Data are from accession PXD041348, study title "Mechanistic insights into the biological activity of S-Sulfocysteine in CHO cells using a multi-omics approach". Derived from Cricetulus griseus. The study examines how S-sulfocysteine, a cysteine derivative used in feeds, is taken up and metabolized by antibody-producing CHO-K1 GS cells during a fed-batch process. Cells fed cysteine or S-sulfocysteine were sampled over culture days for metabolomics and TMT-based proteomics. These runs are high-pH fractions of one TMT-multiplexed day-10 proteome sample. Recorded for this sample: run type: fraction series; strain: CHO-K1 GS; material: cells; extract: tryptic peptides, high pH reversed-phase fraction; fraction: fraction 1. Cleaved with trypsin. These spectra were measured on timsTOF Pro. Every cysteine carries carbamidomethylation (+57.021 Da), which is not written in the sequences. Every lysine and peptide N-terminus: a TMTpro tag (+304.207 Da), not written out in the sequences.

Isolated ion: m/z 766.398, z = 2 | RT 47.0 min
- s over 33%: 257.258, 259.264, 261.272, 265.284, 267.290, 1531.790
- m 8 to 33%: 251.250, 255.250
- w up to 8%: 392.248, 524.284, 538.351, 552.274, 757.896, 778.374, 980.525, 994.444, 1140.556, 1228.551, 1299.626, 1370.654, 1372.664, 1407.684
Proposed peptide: SCPETDSK (0.90)
Modifications: only the fixed ones
Chemical formula: C51[13C]14H108N12[15N]4O23S
Share of listed intensity explained: 33%
Bonds covered: 4 of 7
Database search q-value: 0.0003
Peaks accounted for: 1531.790: prec | 980.525: y6 | 552.274: b2 | 392.248: b1 | 538.351: y2 | 994.444: b6 | 757.896: prec-NH3²⁺ | 1140.556: y7 | 524.284: a2 | 778.374: b4